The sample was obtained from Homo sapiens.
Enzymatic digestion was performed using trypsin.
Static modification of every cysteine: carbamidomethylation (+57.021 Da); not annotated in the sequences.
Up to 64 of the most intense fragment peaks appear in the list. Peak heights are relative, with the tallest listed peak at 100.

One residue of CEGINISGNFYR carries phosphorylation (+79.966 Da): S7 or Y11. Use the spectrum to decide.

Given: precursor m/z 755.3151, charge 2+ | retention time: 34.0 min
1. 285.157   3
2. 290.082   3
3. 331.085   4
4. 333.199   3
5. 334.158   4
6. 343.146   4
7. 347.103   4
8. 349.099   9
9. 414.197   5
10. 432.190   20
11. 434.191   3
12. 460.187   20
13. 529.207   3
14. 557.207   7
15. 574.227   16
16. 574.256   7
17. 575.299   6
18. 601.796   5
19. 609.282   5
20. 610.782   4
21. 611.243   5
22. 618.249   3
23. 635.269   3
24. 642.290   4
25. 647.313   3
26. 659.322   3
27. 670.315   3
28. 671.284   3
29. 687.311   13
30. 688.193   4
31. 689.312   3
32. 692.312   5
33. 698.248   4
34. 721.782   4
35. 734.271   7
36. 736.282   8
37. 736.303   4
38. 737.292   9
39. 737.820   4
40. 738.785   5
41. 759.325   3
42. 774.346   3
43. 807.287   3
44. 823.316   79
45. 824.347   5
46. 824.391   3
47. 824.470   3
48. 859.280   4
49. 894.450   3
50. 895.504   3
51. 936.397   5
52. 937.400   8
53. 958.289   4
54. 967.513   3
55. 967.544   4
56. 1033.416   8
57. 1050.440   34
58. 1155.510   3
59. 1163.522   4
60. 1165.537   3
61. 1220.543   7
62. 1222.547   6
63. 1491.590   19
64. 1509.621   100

It is Y11, and not S7, that fits y5 at 736.282 and b7 at 774.346. The site of modification is Y11; the peptide is CEGINISGNFY(ph)R.

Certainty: high, 99%
Assigned peaks: y5 = 736.282, y6 = 823.316, y7 = 936.397, y8 = 1050.440, y9 = 1163.522, y10 = 1220.543, y10^2 = 610.782, b2 = 290.082, b3 = 347.103, b4 = 460.187, b5 = 574.227, b6 = 687.311, b7 = 774.346, y8-17 = 1033.416, b5-17 = 557.207, a4 = 432.190, a6 = 659.322, parent = 1509.621, internal GIN = 285.157, internal EGIN = 414.197